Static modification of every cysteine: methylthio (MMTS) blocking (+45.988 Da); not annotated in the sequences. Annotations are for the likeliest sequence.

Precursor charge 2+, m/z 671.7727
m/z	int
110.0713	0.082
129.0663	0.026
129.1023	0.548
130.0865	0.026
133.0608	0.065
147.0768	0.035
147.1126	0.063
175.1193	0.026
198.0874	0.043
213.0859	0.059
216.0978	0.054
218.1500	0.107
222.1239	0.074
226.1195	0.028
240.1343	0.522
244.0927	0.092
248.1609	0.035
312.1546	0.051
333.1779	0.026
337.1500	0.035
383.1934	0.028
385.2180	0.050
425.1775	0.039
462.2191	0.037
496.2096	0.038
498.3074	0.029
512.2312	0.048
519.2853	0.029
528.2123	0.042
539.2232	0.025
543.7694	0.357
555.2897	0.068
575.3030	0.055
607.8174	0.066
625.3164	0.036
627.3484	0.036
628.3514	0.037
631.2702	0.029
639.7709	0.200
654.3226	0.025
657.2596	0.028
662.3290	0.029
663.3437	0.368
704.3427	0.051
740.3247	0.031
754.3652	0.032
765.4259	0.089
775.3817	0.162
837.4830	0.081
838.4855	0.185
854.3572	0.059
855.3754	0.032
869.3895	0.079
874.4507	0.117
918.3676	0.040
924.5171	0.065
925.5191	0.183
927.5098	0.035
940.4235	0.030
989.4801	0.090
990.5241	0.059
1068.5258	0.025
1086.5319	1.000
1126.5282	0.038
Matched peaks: 175.1193 -> y1 +R | 657.2596 -> y5 | 918.3676 -> y7 +NF | 528.2123 -> y8^2 +H | 425.1775 -> b4 | 539.2232 -> b5 +N | 740.3247 -> y6-CH4SO | 855.3754 -> b8-NH3 | 639.7709 -> precursor-CH4SO^2 | 110.0713 -> imm H
Top candidate: TGEHNFVSCM[+15.9949]R
Confidence: 90%
Lower-ranked matches: none
Theoretical neutral mass: 1341.5264 Da; Explained intensity: 9%; Cleavages seen: 5 of 10; Order taken from the database: T1-E3, V7-M10
Another precursor seems to contribute: EKPDVAEIEDAK/2 at m/z 672.34, with 147.1126 -> y1 | 218.1500 -> y2 | 333.1779 -> y3 | 462.2191 -> y4 | 575.3030 -> y5 | 775.3817 -> y7 | 874.4507 -> y8 | 989.4801 -> y9 | 1086.5319 -> y10 | 1126.5282 -> b10

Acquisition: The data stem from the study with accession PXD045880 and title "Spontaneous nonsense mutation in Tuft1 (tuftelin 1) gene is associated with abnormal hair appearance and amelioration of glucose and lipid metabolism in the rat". Biological source: Rattus norvegicus. Recorded for this sample: strain: BXH6 recombinant inbred; material: liver; genotype: Tuft1 nonsense mutant. Protease for the digest: trypsin. How were the spectra acquired? On Orbitrap Exploris 480, using HCD.